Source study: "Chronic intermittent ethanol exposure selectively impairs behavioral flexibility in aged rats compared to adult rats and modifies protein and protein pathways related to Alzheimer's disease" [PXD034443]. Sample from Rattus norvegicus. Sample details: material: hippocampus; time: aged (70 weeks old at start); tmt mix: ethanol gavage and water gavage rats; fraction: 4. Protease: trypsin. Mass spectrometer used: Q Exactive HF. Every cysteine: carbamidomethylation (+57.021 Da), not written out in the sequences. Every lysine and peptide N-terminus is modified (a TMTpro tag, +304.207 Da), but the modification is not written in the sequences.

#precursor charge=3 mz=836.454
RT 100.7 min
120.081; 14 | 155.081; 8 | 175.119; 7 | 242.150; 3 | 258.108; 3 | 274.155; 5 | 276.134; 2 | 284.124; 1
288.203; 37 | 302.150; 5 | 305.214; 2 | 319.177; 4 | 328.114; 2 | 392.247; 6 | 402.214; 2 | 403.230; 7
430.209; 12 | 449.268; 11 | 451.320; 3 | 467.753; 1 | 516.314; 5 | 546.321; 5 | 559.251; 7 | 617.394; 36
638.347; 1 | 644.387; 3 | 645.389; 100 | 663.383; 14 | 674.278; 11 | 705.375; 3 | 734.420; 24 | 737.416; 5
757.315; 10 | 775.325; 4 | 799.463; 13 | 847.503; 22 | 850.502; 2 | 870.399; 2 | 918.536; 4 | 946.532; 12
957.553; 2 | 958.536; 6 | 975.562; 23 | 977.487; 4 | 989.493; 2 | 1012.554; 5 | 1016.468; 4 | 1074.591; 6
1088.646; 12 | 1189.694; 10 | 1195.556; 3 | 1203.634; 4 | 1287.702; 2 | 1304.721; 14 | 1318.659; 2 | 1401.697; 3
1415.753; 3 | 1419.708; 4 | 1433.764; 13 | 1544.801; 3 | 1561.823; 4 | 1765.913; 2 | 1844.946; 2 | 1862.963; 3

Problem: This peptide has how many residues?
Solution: 20 residues.

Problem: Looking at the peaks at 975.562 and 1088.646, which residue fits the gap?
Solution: The difference is 113.084, which corresponds to leucine or isoleucine (L/I), residue mass 113.084.

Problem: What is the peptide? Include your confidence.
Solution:
#1 SGPVPGFQEDTLQLAFIDLR (confident)

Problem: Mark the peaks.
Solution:
645.389  b4
288.203  y2
617.394  a4
734.420  y6
975.562  y8
847.503  y7
663.383  y5
1304.721  y11
120.081  Imm-F
1433.764  y12
799.463  b6
946.532  b7
1088.646  y9
430.209  internal PGFQ
674.278  internal PGFQED
449.268  b2
1189.694  y10
155.081  internal GP
175.119  y1
559.251  internal PGFQE
403.230  y3
1074.591  b8
392.247  b1
958.536  y8-NH3
302.150  internal PGF
516.314  y4
546.321  b3
918.536  a7
1561.823  y13
1419.708  b11
1203.634  b9
1544.801  y13-NH3
242.150  internal LQ
1415.753  y12-H2O
1401.697  b11-H2O
258.108  internal QE
1862.963  y16
1318.659  b10
957.553  y8-H2O
276.134  internal FQ
1765.913  y15
305.214  tag ion
1287.702  y11-NH3
Looks chimeric with: ADFVLM[+15.9949]DTVSMPEFMANLR (3+), giving b3 638.347, b4 737.416, b5 850.502, y8 977.487, y10 1195.556